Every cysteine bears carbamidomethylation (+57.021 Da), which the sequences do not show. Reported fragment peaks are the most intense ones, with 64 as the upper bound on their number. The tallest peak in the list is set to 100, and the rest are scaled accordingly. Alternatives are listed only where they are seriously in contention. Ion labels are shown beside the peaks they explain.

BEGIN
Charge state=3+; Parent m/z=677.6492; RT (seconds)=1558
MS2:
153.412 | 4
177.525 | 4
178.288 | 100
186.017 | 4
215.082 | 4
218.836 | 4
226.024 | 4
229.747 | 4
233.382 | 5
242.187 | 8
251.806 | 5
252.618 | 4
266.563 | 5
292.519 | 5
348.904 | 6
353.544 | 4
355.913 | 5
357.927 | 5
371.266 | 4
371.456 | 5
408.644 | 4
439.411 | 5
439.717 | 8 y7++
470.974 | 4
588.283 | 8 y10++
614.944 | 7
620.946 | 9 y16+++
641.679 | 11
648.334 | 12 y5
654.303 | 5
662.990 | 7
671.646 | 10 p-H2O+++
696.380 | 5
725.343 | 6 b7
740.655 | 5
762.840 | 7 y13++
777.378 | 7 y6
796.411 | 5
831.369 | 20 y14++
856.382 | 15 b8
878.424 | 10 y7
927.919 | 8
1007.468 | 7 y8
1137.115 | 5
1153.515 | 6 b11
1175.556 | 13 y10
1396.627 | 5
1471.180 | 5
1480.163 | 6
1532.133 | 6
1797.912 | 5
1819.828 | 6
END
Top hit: VAAQHSMMPAETESEKER (prob. 90%)
PTMs: none
Theoretical neutral mass: 2029.9197 Da
Precursor error: +3.0 ppm
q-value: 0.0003
From protein: HTH-type transcriptional regulator AdiY (adiY, P33234)
Species: Escherichia coli
Order taken from the database: V1-A2, A3-Q4, S6-M7, P9-A10, S14-R18

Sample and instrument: The sample is from Escherichia coli. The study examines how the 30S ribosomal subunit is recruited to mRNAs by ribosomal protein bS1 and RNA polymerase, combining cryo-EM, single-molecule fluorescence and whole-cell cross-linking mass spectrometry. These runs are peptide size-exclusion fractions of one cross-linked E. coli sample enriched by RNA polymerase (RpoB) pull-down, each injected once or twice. Protease used: trypsin. Recorded with HCD fragmentation (instrument: Orbitrap Fusion Lumos).